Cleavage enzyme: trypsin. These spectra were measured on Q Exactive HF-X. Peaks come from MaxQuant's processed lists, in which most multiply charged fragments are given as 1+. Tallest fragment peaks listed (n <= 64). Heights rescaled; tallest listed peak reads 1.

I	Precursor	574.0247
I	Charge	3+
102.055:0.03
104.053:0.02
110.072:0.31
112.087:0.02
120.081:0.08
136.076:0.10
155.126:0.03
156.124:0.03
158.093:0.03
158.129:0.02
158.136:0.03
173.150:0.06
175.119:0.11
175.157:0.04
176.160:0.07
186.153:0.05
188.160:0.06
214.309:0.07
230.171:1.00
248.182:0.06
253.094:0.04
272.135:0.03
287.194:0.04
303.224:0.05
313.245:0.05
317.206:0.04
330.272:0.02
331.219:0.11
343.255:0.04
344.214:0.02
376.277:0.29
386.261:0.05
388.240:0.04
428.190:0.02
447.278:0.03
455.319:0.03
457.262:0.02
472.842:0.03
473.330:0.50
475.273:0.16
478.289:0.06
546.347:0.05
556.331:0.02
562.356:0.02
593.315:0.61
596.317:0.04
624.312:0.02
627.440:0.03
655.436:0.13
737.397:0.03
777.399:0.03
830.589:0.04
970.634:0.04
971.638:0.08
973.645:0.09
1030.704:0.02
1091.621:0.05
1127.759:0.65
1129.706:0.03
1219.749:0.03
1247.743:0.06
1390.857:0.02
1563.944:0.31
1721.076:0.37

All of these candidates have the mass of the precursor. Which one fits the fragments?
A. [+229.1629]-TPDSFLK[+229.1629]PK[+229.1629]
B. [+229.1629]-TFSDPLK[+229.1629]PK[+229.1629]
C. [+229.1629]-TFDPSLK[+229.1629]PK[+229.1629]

C.

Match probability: 0.99
Peak assignments:
m/z 376.277: y1
m/z 473.330: y2
m/z 830.589: y3
m/z 1030.704: y5
m/z 1127.759: y6
m/z 331.219: b1
m/z 478.289: b2
m/z 593.315: b3
m/z 777.399: b5
m/z 1247.743: b7
m/z 455.319: y2-H2O
m/z 303.224: a1
m/z 1219.749: a7
m/z 655.436: int(PSLK[+229.1629])
m/z 120.081: Imm-F
m/z 230.171: cleaved tag